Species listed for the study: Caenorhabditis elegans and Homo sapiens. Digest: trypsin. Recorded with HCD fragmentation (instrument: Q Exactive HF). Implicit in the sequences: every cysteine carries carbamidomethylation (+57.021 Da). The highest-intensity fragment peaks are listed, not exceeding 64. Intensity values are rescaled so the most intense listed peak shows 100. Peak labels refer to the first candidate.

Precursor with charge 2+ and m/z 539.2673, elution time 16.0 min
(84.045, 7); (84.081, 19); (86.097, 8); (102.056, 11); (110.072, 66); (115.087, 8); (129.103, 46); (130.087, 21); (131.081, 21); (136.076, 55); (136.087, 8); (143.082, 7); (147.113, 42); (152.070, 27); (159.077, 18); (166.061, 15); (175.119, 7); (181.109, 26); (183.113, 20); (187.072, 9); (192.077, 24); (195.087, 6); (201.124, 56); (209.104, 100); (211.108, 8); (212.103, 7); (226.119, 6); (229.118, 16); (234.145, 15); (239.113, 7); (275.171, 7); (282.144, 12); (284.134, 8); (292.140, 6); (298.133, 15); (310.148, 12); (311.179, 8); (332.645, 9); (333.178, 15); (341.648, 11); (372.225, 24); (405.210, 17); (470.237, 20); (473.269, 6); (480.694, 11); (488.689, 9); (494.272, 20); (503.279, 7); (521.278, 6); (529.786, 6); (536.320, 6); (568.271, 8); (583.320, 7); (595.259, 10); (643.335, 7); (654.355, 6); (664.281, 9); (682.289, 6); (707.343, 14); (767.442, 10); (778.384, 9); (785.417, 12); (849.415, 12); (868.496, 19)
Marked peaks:
147.113,y1
275.171,y2
372.225,y3
473.269,y4
707.343,y6
778.384,y7
849.415,y8
229.118,b2
129.103,y1-H2O
130.087,y1-NH3
785.417,y8-CH4SO
211.108,b2-H2O
282.144,b3-H2O
102.056,a1
201.124,a2
84.045,immonium E-H2O
84.081,immonium K-NH3
Putative peptide: EVAASM(ox)TPQK
Assignment confidence: high, 99%
Competing matches: n/a
Mods: oxidation on M6
Monoisotopic mass: 1076.5172 Da
Precursor mass error: +2.6 ppm
Share of listed intensity explained: 31%
Cleavages seen: 7 of 9
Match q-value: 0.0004
Organism: Caenorhabditis elegans
Order not fixed by the main ion series: E1-V2, S5-M6